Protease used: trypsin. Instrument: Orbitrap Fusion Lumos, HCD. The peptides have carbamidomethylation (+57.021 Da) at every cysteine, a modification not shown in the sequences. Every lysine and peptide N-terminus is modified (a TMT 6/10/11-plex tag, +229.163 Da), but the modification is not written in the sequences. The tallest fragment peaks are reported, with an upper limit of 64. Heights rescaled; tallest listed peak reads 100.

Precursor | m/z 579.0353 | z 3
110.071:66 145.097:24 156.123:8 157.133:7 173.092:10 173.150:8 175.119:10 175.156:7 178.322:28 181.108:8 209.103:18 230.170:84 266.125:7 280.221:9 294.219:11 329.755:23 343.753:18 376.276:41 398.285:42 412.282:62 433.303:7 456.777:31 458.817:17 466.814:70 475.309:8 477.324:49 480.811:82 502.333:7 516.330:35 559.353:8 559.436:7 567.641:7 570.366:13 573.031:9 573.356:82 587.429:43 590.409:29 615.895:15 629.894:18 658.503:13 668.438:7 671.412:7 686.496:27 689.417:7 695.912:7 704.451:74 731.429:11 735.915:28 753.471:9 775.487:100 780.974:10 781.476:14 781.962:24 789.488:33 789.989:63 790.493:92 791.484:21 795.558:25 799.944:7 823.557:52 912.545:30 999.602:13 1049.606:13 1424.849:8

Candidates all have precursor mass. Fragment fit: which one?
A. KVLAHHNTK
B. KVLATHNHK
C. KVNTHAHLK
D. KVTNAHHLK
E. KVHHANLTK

KVHHANLTK, labeled E.

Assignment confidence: 0.99
Assigned peaks: 110.071 [H immonium], 181.108 [internal HA-CO], 209.103 [internal HA], 230.170 [whole tag], 294.219 [b1++], 343.753 [b2++], 376.276 [y1], 412.282 [b3++], 456.777 [y6++], 477.324 [y2], 480.811 [b4++], 516.330 [b5++], 559.436 [a1], 573.031 [parent-H2O+++], 573.356 [b6++], 587.429 [b1], 590.409 [y3], 629.894 [b7++], 658.503 [a2], 671.412 [b8-H2O++], 686.496 [b2], 704.451 [y4], 775.487 [y5], 795.558 [a3], 823.557 [b3], 912.545 [y6], 1049.606 [y7]